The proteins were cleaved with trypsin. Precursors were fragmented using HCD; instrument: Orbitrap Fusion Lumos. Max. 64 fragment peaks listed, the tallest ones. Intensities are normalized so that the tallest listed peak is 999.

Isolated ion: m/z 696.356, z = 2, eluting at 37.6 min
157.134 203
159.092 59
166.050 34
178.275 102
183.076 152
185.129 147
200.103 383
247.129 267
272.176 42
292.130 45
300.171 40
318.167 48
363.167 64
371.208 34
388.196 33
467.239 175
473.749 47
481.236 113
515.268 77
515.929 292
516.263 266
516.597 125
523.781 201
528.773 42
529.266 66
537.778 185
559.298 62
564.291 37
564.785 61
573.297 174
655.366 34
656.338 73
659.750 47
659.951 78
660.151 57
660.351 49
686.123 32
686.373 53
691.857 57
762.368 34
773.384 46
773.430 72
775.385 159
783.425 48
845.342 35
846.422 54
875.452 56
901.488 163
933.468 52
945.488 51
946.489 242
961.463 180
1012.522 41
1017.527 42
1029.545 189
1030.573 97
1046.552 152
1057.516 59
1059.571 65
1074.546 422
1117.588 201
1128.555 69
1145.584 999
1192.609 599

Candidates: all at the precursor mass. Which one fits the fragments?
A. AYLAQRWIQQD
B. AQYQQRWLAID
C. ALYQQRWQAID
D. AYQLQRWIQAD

B, AQYQQRWLAID.

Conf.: firm, 99%
Explained peaks:
157.134 → int LA-CO
159.092 → imm. W
183.076 → b(2)-NH3
185.129 → int LA
200.103 → b(2)
247.129 → y(2)
272.176 → int WL-CO
292.130 → int QY
300.171 → int WL
318.167 → y(3)
363.167 → b(3)
371.208 → int WLA
388.196 → b(6)^2
481.236 → b(7)^2
528.773 → b(8)-H2O^2
529.266 → b(8)-NH3^2
537.778 → b(8)^2
564.291 → b(9)-H2O^2
564.785 → b(9)-NH3^2
573.297 → b(9)^2
773.430 → y(6)
775.385 → b(6)
901.488 → y(7)
933.468 → a(7)
961.463 → b(7)
1012.522 → y(8)-NH3
1029.545 → y(8)
1046.552 → a(8)
1057.516 → b(8)-NH3
1074.546 → b(8)
1117.588 → a(9)
1128.555 → b(9)-NH3
1145.584 → b(9)
1192.609 → y(9)